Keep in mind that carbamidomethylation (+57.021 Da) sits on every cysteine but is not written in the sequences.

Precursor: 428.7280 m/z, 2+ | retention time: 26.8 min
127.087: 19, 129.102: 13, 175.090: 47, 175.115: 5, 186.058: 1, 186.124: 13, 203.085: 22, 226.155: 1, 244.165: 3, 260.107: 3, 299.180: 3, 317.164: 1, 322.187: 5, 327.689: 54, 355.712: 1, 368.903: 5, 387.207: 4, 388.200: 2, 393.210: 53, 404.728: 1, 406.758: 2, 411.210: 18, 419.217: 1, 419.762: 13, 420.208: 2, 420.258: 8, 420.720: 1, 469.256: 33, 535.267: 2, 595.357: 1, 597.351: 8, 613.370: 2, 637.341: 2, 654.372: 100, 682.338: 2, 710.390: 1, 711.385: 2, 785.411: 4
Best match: AMGKFFR, almost certain, 99%
Modifications: none | Formula: C40H61N11O8S | Calculated mass: 855.4425 Da | Mass error: -1.3 ppm | Measured neutral mass: 855.441 Da | Stretches of unproven order: none
Marked peaks:
175.09,a2
186.12,int GK
203.09,b2
260.11,b3
299.18,y4++
317.16,int MGK
322.19,y2
327.69,y5++
388.20,b4
393.21,y6++
469.26,y3
535.27,b5
597.35,y4
637.34,y5-NH3
654.37,y5
682.34,b6
785.41,y6

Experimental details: Conditions of this sample: run type: standard. Tandem mass spectra were obtained by HCD. The peptides are synthetic standards.